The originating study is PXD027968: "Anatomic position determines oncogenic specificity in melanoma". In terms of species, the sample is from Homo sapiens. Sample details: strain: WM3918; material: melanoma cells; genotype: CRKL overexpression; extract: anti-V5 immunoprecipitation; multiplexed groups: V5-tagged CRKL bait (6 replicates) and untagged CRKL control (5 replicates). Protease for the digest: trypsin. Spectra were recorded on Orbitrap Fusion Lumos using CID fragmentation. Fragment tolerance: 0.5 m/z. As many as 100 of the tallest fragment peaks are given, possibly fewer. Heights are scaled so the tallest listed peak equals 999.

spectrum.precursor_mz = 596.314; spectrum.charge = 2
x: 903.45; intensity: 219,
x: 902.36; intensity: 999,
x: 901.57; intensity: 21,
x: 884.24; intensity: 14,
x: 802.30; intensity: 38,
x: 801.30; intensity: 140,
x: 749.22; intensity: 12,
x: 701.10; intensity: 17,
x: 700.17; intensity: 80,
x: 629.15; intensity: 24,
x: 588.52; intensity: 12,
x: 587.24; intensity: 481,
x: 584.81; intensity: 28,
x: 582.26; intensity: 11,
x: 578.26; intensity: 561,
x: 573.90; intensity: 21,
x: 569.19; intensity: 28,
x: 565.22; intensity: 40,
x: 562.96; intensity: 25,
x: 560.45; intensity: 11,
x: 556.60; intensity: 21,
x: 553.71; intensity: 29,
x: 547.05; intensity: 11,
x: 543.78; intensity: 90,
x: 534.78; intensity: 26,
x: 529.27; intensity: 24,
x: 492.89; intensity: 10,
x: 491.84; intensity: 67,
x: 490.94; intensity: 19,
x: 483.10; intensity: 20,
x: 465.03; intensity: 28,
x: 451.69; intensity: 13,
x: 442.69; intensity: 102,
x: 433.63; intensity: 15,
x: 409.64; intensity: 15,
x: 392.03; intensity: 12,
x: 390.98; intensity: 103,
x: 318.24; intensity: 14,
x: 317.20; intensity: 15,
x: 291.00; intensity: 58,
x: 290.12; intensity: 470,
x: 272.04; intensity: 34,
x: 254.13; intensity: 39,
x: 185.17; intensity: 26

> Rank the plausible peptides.
(tmt)-VNWATTPSS (prob. 99%)

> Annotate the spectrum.
272.04 y3-18, 290.12 y3, 390.98 y4, 392.03 y4+i, 562.96 y6, 587.24 prec-18^2, 629.15 b3, 700.17 b4, 701.10 b4+i, 801.30 b5, 802.30 b5+i, 902.36 b6, 903.45 b6+i

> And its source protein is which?
Cytotoxic granule associated RNA binding protein TIA1 (TIA1, P31483), residues 78 to 86 (not unique: other genes encoding it, 1).

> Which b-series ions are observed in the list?
b3, b4, b5 and b6.

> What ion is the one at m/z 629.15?
For m/z 629.15, the assignment is b3: the first 3 residues (VNW), charge 1+.

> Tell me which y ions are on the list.
y3, y4 and y6.